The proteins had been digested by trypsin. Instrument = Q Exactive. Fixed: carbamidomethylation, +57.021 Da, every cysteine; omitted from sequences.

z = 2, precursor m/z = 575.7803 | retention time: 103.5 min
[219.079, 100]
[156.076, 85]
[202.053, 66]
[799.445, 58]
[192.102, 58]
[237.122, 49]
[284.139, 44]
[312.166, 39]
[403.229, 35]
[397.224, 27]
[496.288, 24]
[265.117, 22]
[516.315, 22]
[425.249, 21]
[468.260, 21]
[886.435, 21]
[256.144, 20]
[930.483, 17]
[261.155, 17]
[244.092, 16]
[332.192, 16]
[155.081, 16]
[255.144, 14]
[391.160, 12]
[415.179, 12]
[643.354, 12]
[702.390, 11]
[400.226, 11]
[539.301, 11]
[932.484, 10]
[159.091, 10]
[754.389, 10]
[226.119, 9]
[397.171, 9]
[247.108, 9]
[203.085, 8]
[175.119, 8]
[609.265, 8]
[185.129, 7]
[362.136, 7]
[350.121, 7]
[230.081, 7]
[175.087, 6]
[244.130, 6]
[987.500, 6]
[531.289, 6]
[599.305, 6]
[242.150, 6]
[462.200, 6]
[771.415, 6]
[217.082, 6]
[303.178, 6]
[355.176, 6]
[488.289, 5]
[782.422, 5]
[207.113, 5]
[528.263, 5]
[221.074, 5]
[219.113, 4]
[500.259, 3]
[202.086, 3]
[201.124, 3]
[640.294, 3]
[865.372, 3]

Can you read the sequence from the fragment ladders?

The precursor sits at m/z 575.7803 with charge 2+, so the neutral mass is 1149.546 Da.

The y ions, taken from the C-terminus, build up from water plus a proton (19.018):
y1 156.076: +137.058 = H
y2 255.144: +99.068 = V
y3 312.166: +57.022 = G
y4 425.249: +113.083 = L/I
y5 496.288: +71.039 = A
y6 643.354: +147.066 = F
y7 771.415: +128.061 = Q
y8 886.435: +115.020 = D
The gap from the last y ion to the whole peptide (MH+) is 264.12, which corresponds to a mass that would fit T + Y

So far the sequence reads [gap 264.12]DQFALGVH, with masses in place of the unread parts. L = Leu or Ile.

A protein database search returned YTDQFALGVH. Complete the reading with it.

YT accounts for the 264.12 gap (calc. 264.111).
Total: 1149.545 Da calculated, 1149.546 Da from the precursor.

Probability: 0.99
What each peak is: 156.08: y1+; 237.12: a2+; 242.15: int ALG; 247.11: b2-H2O+; 255.14: y2+; 265.12: b2+; 312.17: y3+; 362.14: b3-H2O+; 391.16: int DQF; 425.25: y4+; 462.20: int DQFA; 496.29: y5+; 643.35: y6+; 754.39: y7-NH3+; 771.42: y7+; 886.44: y8+